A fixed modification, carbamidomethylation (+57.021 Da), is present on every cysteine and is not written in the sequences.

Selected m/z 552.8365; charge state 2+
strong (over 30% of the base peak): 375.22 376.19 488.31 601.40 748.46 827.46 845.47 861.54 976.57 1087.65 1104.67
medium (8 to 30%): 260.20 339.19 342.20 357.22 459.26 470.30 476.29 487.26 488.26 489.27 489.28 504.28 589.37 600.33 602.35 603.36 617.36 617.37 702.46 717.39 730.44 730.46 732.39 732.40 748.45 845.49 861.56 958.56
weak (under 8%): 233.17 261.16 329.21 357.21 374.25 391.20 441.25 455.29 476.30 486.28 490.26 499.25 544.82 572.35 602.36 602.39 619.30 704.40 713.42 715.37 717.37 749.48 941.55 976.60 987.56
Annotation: 260.20 -> y2, 375.22 -> y3, 488.31 -> y4, 601.40 -> y5, 748.46 -> y6, 861.54 -> y7, 976.57 -> y8, 357.22 -> b3, 504.28 -> b4, 617.37 -> b5, 730.44 -> b6, 845.47 -> b7, 958.56 -> b8, 470.30 -> y4-H2O, 486.28 -> b4-H2O, 487.26 -> b4-NH3, 600.33 -> b5-NH3, 713.42 -> b6-NH3, 827.46 -> b7-H2O, 941.55 -> b8-NH3, 329.21 -> a3, 476.29 -> a4, 589.37 -> a5, 702.46 -> a6, 1104.67 -> p, 342.20 -> int(LID), 376.19 -> int(DLF), 455.29 -> int(LIDL), 489.27 -> int(DLFL)
Suggested sequence: KDLFLIDLK
Estimated confidence: 0.99
Elemental formula: C53H89N11O14
Cleavages seen: 8 of 8
From protein: Ribosome maturation factor RimP (rimP, A0A3M7LED1)
Taxon: Chryseobacterium nematophagum
Observed mass: 1103.658 Da
Order taken from the database: none

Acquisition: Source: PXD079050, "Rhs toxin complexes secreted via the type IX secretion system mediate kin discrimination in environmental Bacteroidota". The biological source of the sample is Chryseobacterium nematophagum. Sample details: material: culture supernatant (secreted proteins); genotype: wild type; time: overnight culture; extract: TCA precipitation. Proteins were subjected to digestion with trypsin. The spectra were recorded on timsTOF HT.